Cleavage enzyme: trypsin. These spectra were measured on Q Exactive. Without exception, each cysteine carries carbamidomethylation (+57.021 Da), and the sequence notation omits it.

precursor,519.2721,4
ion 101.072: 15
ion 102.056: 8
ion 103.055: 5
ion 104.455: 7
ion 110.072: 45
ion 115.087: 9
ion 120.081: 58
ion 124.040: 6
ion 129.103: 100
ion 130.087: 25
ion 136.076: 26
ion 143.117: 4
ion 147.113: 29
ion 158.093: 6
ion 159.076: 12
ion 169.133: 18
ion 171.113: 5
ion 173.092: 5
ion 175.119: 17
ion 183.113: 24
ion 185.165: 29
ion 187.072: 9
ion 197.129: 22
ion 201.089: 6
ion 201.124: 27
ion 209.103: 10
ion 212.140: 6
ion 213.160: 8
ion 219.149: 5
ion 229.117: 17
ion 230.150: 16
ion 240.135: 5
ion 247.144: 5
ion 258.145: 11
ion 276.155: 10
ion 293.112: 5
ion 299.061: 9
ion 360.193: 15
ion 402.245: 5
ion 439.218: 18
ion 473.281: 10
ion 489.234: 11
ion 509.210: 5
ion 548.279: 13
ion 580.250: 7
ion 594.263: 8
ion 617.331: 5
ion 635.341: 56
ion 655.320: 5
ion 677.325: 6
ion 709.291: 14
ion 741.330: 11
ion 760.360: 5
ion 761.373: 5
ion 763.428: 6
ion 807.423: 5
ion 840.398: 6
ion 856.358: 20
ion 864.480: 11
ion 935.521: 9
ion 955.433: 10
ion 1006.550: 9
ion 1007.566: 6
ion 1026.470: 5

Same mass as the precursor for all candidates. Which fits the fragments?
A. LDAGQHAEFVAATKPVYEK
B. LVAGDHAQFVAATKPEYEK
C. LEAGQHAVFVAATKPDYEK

A
Count the b and y ions that match: 9 for A, 4 for B and 3 for C.

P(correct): 99%
Labelled peaks: imm Q at 101.072, imm E at 102.056, imm H at 110.072, imm F at 120.081, y1-H2O at 129.103, y1-NH3 at 130.087, imm Y at 136.076, y1 at 147.113, a2 at 201.124, b2 at 229.117, y2-H2O at 258.145, y2 at 276.155, int PVY at 360.193, y3 at 439.218, int PVYE at 489.234, y5-H2O at 617.331, y5 at 635.341, y6 at 763.428, y7 at 864.480, y8 at 935.521, y9 at 1006.550